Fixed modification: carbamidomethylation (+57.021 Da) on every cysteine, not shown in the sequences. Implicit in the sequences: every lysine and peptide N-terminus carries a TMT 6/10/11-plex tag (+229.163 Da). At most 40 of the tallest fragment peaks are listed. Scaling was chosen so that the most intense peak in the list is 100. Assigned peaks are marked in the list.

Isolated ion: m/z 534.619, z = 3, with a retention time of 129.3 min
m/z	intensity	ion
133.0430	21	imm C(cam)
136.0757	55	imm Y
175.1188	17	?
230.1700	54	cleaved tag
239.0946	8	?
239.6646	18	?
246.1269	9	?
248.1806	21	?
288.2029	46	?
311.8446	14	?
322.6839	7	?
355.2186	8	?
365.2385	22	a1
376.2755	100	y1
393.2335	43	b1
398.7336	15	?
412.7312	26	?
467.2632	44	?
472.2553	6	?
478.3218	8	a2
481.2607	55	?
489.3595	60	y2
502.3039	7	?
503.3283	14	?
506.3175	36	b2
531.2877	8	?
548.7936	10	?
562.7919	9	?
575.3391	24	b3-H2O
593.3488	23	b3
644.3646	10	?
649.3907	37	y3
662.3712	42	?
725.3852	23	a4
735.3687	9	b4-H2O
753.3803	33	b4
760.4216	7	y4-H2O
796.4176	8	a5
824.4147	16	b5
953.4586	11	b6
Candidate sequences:
1. YISCAECLK (0.99)
PTMs: only the fixed ones
Chemical formula: C64[13C]8H118N14[15N]2O20S2
Share of listed intensity explained: 60%
Bonds covered: 8 of 8
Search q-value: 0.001
Source protein: Integrin beta-2 (ITGB2, P05107)
Protein positions: 625-633
Measured neutral mass: 1600.835 Da
Order taken from the database: none

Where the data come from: Origin (species): Homo sapiens. Sample conditions: material: lung tissue; clinical group: never-smoker lung adenocarcinoma without EGFR or ALK alteration; extract: tryptic peptides, high-pH reversed-phase fraction, global proteome; fraction: 2. The protease used was trypsin. Peptides were fragmented with HCD and the spectra were recorded on Q Exactive.